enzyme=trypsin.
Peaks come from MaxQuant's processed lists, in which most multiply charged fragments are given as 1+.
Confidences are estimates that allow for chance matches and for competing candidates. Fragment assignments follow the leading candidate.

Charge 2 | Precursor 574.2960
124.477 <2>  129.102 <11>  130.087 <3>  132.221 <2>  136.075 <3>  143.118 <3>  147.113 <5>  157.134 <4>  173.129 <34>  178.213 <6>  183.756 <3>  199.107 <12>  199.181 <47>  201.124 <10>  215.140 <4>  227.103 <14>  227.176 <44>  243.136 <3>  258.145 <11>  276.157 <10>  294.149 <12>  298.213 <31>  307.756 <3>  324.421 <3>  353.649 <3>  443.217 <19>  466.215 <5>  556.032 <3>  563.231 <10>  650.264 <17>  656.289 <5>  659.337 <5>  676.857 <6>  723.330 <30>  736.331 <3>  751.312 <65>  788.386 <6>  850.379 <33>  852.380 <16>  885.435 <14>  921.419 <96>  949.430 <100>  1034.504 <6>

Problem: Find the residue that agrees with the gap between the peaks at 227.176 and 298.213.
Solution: A gap of 71.037 fits alanine (A), residue mass 71.037.

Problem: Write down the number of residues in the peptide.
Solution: It has 11 residues.

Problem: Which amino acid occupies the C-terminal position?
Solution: The residue is lysine (K).

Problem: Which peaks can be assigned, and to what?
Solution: 129.10: y1-18, 130.09: y1-17, 147.11: y1, 173.13: VT-28 internal, 199.18: a2, 201.12: VT internal, 227.18: b2, 258.15: y2-18, 276.16: y2, 298.21: b3, 563.23: y5, 650.26: y6, 751.31: y7, 850.38: y8, 921.42: y9, 1034.50: y10

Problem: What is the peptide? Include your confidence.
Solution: LLAVTSGDDEK
Certainty: high, 99%